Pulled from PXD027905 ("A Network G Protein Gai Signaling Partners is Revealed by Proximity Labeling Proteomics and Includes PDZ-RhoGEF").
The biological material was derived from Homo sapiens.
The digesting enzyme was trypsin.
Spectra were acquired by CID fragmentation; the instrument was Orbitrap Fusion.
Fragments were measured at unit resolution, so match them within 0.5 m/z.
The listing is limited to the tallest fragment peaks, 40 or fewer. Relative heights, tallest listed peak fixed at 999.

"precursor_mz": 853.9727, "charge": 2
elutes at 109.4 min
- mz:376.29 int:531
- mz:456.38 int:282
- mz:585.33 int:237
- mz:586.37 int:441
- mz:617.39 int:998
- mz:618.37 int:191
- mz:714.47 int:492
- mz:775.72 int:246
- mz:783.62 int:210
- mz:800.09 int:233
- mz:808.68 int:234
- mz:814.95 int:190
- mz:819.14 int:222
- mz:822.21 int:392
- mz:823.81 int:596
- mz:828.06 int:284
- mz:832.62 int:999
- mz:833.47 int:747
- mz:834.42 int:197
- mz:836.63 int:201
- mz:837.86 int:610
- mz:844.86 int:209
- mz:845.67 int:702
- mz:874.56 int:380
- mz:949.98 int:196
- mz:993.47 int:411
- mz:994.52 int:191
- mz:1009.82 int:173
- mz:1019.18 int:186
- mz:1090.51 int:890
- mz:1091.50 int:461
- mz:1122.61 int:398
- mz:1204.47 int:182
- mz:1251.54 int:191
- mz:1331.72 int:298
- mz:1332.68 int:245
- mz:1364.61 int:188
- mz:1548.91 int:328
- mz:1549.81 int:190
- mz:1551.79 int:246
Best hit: [+229.1629]-LIEEC[+57.0215]TDLQK[+229.1629], 0.99
Modifications: a TMT 6/10/11-plex tag on the N-terminus, carbamidomethylation on C5 and a TMT 6/10/11-plex tag on K10
Calculated monoisotopic mass: 1705.9326 Da
Explained intensity: 52%
Backbone bonds with an ion: 7 of 9
From protein: 2'-5'-oligoadenylate synthase 1 (OAS1, P00973)
Location: 173-182
Species: Homo sapiens
Ions assigned: 617.39 is y3; 1090.51 is b7; 833.47 is y5; 376.29 is y1; 714.47 is b4; 1091.50 is b7+i; 993.47 is y6; 1122.61 is y7; 874.56 is b5; 1331.72 is b9; 456.38 is b2; 1332.68 is b9+i; 585.33 is b3; 844.86 is p-H2O(2+); 834.42 is y5+i; 994.52 is y6+i; 618.37 is y3+i; 1251.54 is y8; 1364.61 is y9